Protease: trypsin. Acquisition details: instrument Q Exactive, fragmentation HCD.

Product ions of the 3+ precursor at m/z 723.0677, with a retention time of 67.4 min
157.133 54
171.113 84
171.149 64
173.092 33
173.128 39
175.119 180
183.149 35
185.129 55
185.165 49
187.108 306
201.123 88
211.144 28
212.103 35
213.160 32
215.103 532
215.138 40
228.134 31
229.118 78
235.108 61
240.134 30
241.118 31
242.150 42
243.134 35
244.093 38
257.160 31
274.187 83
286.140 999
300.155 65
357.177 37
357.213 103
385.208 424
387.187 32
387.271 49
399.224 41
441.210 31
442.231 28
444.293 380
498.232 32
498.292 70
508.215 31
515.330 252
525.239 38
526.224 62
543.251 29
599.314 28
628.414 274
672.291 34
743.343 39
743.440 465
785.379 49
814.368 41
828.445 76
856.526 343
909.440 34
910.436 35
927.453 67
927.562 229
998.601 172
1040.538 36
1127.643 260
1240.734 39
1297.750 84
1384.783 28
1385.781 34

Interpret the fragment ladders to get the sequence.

Precursor m/z 723.0677 at 3+ works out to 2166.181 Da neutral mass.

y series, reading in from the C-terminus, initial value water plus a proton (19.018):
y1 175.119: +156.101 = R
y2 274.187: +99.068 = V
y3 387.271: +113.084 = L/I
y4 444.293: +57.022 = G
y5 515.330: +71.037 = A
y6 628.414: +113.084 = L/I
y7 743.440: +115.026 = D
y8 856.526: +113.086 = L/I
y9 927.562: +71.036 = A
y10 998.601: +71.039 = A
y11 1127.643: +129.042 = E
y12 1240.734: +113.091 = L/I
y13 1297.750: +57.016 = G
y14 1384.783: +87.033 = S
Whole peptide (MH+) minus the last y ion: 782.41 = an open gap

b ladder, read from the N-terminal end, beginning with a proton (1.007):
b2 215.103: +214.096 = a gap, perhaps D + V
b3 286.140: +71.037 = A
b4 385.208: +99.068 = V
b5 498.292: +113.084 = L/I
b? 927.453: +429.161 = an open gap
b? 1040.538: +113.085 = L/I

The complement of y 1384.783 lies 285.12 from b 498.292: an open gap

Together the steps give <214.096>AVL<285.12>SGLEAALDLAGLVR, with each open stretch written as its mass. I and L are not distinguished.

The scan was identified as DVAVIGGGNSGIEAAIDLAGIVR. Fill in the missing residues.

- DV: calculated 214.095, observed 214.096
- GGGN: calculated 285.107, observed 285.12
Calculated mass 2166.164 Da; observed 2166.181 Da.

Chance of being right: 99%
Annotation:
| m/z | ion |
|---|---|
| 157.13 | internal AI-28 |
| 171.11 | internal VA |
| 175.12 | y1 |
| 185.13 | internal AI |
| 185.17 | internal VI-28 |
| 187.11 | a2 |
| 201.12 | internal ID-28 |
| 213.16 | internal VI |
| 215.10 | b2 |
| 215.14 | internal IE-28 |
| 228.13 | internal IGG |
| 229.12 | internal ID |
| 242.15 | internal LAG |
| 243.13 | internal IE |
| 257.16 | y2-17 |
| 274.19 | y2 |
| 286.14 | b3 |
| 300.16 | internal GIE |
| 357.18 | internal DLAG |
| 357.21 | a4 |
| 385.21 | b4 |
| 387.19 | internal SGIE |
| 387.27 | y3 |
| 444.29 | y4 |
| 498.29 | b5 |
| 515.33 | y5 |
| 628.41 | y6 |
| 743.44 | y7 |
| 856.53 | y8 |
| 909.44 | b11-18 |
| 910.44 | b11-18 isotope |
| 927.45 | b11 |
| 927.56 | y9 |
| 998.60 | y10 |
| 1040.54 | b12 |
| 1127.64 | y11 |
| 1240.73 | y12 |
| 1297.75 | y13 |
| 1384.78 | y14 |
| 1385.78 | y14 isotope |